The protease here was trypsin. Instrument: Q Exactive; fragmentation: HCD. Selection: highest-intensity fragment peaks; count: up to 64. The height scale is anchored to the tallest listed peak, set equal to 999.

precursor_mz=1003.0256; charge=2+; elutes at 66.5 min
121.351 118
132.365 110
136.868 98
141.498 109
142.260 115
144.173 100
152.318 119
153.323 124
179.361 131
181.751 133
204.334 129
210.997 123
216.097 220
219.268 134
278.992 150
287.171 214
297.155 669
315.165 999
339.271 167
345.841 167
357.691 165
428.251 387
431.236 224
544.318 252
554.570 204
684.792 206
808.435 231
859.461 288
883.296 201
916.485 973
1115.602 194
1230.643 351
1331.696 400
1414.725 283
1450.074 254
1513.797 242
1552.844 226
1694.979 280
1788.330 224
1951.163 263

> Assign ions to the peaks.
431.236 y3 +QQR, 544.318 y4 +I, 859.461 y7 +SDI, 916.485 y8 +G, 1230.643 y11 +SNL, 1331.696 y12 +T, 216.097 b2 +NT, 315.165 b3 +V, 428.251 b4 +I, 1414.725 y13-CH4SO, 1513.797 y14-CH4SO, 297.155 b3-H2O, 287.171 a3

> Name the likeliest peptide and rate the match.
NTVIVM[Oxidation]TSNLGSDIIQQR (99%)

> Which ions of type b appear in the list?
b2, b3 and b4.

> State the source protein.
Chaperone protein ClpB (clpB, A0A2K8U632), residues 712 to 729.

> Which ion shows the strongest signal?
The ion b3 accounts for m/z 315.165: the first 3 residues (NTV), charge 1+.

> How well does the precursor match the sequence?
Referenced to the computed m/z of 1003.0228, the error is +2.8 ppm.